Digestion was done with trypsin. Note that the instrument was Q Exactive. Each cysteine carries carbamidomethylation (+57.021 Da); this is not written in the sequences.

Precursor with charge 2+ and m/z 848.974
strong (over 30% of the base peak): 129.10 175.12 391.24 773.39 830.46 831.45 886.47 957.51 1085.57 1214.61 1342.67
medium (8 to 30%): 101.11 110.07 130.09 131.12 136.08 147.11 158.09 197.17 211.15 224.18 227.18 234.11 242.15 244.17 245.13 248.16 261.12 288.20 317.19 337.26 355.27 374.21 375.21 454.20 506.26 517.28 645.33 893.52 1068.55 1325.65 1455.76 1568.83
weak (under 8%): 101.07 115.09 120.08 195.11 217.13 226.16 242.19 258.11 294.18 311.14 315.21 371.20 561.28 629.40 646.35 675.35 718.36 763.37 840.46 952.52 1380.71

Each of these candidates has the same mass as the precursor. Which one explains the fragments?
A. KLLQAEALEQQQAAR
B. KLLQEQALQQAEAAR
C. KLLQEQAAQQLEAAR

KLLQEQALQQAEAAR (B).

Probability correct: 0.99
Annotated peaks: 101.07 (Imm-Q), 101.11 (a1), 158.09 (y1-NH3), 175.12 (y1), 224.18 (b2-H2O), 227.18 (int LL), 242.15 (int LQ), 242.19 (b2), 258.11 (int QE), 317.19 (y3), 337.26 (b3-H2O), 355.27 (b3), 371.20 (int LQE), 517.28 (y5), 645.33 (y6), 773.39 (y7), 840.46 (prec-NH3++), 886.47 (y8), 957.51 (y9), 1068.55 (y10-NH3), 1085.57 (y10), 1214.61 (y11), 1325.65 (y12-NH3), 1342.67 (y12), 1455.76 (y13), 1568.83 (y14)